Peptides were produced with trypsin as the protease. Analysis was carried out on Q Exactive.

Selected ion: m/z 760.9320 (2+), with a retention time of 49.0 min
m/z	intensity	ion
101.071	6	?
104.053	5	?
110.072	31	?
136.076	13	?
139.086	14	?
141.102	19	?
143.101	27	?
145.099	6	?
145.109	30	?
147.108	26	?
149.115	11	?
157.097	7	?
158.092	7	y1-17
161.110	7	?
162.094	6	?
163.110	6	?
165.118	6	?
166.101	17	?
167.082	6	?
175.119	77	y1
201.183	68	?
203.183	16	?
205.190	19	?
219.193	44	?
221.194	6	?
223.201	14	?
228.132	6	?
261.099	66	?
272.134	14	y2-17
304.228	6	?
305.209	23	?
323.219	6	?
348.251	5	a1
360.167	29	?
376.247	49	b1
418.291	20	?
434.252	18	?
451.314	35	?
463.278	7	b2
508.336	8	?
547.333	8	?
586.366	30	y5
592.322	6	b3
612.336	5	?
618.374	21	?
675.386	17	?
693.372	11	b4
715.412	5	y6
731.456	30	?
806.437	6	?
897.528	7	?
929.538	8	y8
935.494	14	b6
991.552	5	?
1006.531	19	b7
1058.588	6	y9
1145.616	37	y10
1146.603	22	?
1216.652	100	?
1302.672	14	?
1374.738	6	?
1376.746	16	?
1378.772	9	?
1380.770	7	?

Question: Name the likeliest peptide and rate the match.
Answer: [+304.2054]-ASETLEAIINR
Certainty: 99%

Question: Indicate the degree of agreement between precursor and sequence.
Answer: Against the calculated m/z of 760.9329, the error is -1.2 ppm.

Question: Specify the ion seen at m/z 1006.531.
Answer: The annotation at m/z 1006.531 is b7, which stands for the first 7 residues (ASETLEA), charge 1+.